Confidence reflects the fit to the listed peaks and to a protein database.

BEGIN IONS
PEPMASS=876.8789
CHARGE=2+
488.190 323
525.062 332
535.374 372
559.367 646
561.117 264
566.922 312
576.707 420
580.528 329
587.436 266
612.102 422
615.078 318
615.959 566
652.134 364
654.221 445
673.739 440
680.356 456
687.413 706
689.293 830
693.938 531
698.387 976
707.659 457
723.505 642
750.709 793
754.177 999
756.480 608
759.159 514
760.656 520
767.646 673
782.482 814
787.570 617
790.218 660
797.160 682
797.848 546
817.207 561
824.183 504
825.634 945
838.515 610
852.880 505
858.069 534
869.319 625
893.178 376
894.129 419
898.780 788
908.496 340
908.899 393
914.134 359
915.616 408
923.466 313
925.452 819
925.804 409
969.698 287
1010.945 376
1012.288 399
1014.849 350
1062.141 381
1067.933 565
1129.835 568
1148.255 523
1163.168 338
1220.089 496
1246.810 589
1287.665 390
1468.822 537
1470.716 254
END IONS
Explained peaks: 869.319: y7, 698.387: b7
Candidate sequences:
1. VGVTNVQWC(+57.02)GEKM(+15.99)ND (30%)
Neutral mass: 1751.743 Da

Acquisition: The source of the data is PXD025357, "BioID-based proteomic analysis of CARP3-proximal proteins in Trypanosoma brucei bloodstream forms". organism=Trypanosoma brucei. Sample details: material: cells; time: bloodstream form. The proteins were cleaved with trypsin. Instrument = Q Exactive. Fragment peaks have been charge-reduced to 1+ wherever their charge could be determined.